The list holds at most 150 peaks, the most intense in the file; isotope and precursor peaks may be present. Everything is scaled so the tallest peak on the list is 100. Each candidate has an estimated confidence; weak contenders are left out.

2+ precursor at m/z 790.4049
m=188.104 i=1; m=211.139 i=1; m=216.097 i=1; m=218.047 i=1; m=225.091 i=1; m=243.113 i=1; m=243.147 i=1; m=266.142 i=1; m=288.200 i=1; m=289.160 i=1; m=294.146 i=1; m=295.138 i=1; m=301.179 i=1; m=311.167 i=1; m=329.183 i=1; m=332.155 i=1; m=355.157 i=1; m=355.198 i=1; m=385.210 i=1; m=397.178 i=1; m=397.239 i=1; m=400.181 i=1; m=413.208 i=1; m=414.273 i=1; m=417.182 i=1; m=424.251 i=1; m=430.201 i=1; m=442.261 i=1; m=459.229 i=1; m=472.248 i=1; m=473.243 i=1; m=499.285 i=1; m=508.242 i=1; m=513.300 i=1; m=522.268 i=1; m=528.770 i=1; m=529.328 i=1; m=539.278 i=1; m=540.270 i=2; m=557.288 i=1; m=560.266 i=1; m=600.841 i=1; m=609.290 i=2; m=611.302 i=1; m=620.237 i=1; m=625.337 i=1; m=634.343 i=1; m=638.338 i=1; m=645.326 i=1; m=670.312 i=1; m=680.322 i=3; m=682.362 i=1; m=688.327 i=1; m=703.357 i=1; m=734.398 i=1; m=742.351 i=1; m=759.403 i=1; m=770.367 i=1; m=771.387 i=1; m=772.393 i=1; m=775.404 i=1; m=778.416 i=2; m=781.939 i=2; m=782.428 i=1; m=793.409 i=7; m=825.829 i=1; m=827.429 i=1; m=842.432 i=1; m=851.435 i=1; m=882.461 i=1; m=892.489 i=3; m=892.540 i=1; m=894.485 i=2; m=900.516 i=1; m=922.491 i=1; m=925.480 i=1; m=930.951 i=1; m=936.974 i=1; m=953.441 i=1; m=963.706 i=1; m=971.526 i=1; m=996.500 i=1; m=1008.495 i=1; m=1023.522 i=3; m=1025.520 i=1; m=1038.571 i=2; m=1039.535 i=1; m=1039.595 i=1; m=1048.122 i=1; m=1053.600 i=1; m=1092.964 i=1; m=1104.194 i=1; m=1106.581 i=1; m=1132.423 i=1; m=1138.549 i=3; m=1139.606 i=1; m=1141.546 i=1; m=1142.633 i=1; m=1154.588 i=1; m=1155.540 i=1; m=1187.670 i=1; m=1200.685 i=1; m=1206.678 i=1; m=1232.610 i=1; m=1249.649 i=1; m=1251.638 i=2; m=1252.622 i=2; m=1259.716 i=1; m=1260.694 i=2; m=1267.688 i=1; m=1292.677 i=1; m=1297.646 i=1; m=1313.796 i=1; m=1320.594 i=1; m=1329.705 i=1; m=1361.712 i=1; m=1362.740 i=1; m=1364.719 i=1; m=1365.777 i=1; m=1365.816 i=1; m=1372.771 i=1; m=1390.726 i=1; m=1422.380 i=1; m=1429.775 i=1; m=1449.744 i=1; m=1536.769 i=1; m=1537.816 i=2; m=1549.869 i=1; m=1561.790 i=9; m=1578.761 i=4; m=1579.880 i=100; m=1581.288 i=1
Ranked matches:
1. QSIIDMVLATEMTK - firm
Modified residues: none; Formula: C67H118N16O23S2; Share of listed intensity explained: 18%; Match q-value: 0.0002; Protein: High affinity cAMP-specific and IBMX-insensitive 3',5'-cyclic phosphodiesterase 8A (Pde8a, O88502); Species: Mus musculus; Observed mass: 1578.795 Da; Residues whose order the peaks leave open: Q1-S2, E11-K14
Marked peaks: 188.104 = a(2); 216.097 = b(2); 311.167 = b(3)-H2O; 329.183 = b(3); 414.273 = a(4); 424.251 = b(4)-H2O; 442.261 = b(4); 508.242 = y(4); 539.278 = b(5)-H2O; 540.270 = b(5)-NH3; 557.288 = b(5); 609.290 = y(5); 670.312 = b(6)-H2O; 680.322 = y(6); 688.327 = b(6); 770.367 = b(7)-NH3; 775.404 = y(7)-H2O; 793.409 = y(7); 882.461 = b(8)-H2O; 892.489 = y(8); 971.526 = b(9); 1023.522 = y(9); 1138.549 = y(10); 1251.638 = y(11); 1364.719 = y(12)

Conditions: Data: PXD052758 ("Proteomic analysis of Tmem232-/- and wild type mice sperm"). The specimen is from Mus musculus. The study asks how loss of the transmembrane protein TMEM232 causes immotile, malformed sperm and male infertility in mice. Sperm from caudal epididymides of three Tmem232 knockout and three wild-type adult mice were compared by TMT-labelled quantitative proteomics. Sample details: material: sperm from caudal epididymis; time: 8 weeks old; multiplexed genotypes: Tmem232 knockout and wild type. Protease used: trypsin. These spectra were measured on timsTOF Pro. Multiply charged fragments may be listed at their singly charged m/z, since the data were charge-deconvoluted.